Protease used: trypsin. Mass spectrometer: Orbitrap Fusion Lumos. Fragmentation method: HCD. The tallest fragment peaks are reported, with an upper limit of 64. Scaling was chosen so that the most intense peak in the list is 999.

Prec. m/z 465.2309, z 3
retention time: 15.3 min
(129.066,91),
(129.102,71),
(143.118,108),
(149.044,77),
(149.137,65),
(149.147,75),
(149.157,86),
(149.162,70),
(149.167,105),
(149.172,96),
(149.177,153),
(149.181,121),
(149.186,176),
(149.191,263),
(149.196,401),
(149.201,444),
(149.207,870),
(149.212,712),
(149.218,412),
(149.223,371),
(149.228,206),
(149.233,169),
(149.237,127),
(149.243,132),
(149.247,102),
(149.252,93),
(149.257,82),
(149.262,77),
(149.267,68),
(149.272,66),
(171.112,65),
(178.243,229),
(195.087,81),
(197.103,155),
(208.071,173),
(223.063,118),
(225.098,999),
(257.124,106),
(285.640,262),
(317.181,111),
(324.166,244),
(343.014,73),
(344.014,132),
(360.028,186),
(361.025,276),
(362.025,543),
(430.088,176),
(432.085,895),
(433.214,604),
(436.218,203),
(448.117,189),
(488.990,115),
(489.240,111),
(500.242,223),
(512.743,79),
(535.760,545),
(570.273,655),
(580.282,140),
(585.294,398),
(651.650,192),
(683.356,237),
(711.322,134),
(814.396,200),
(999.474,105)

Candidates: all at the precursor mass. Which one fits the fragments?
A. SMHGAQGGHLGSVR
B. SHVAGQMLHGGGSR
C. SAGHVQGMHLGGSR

B: SHVAGQMLHGGGSR.

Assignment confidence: 0.99
Matched peaks: 197.103 a2 | 225.098 b2 | 257.124 int AGQ | 285.640 y6²⁺ | 324.166 b3 | 433.214 y5 | 436.218 y13³⁺ | 500.242 y10²⁺ | 535.760 y11²⁺ | 570.273 y6 | 580.282 b6 | 585.294 y12²⁺ | 683.356 y7 | 711.322 b7 | 814.396 y8 | 999.474 y10